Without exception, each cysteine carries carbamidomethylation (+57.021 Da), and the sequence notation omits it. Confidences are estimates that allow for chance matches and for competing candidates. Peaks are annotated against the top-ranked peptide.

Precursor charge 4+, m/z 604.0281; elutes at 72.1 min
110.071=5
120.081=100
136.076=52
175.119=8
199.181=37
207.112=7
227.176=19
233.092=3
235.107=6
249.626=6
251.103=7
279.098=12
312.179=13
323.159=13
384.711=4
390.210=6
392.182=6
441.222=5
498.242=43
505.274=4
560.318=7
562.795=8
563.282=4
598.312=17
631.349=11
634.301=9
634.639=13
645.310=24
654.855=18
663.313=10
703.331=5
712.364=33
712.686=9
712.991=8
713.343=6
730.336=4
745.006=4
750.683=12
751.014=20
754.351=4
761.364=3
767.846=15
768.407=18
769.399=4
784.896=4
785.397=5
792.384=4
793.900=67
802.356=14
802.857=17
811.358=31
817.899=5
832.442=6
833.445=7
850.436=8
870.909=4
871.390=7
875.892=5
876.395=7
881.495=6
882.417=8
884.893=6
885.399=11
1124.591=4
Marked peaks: 175.119 [y1] | 312.179 [y2] | 441.222 [y3] | 498.242 [y4] | 249.626 [y4++] | 645.310 [y5] | 323.159 [y5++] | 792.384 [y6] | 761.364 [y12++] | 817.899 [y13++] | 882.417 [y14++] | 634.301 [y15+++] | 663.313 [y16+++] | 750.683 [y18+++] | 279.098 [b2] | 703.331 [b11++] | 767.846 [b12++] | 811.358 [b13++] | 884.893 [b14++] | 802.356 [b13-H2O++] | 802.857 [b13-NH3++] | 875.892 [b14-H2O++] | 251.103 [a2] | 207.112 [int(FS-CO)] | 235.107 [int(FS)] | 110.071 [H immonium] | 120.081 [F immonium] | 136.076 [Y immonium] | 634.639 [y15+++ isotope] | 751.014 [y18+++ isotope] | 876.395 [b14-H2O++ isotope] | 885.399 [b14++ isotope]
Proposed peptide: YDFSHEILRDEESFFGEHR, probability 99%
Chemical formula: C108H149N29O35
Precursor mass error: +2.6 ppm
Cleavages seen: 15 of 18
Taxon: Mus musculus
Order not shown by the fragments: L8-E11
Probably co-isolated: LLYDLADQLHAAVGASR, 3+, precursor 604.99. Ions: 227.176 [b2] | 390.210 [y4] | 560.318 [y6] | 631.349 [y7] | 768.407 [y8] | 881.495 [y9]

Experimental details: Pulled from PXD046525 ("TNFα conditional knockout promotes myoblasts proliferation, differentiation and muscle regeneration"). The sample was obtained from Mus musculus. Recorded for this sample: material: primary myoblasts; genotype: floxed control (Tnf flox); time: 2 days differentiation; extract: cytoplasmic protein fraction. Proteolysis was carried out with trypsin. Fragment spectra were generated by HCD and measured on Orbitrap Exploris 480.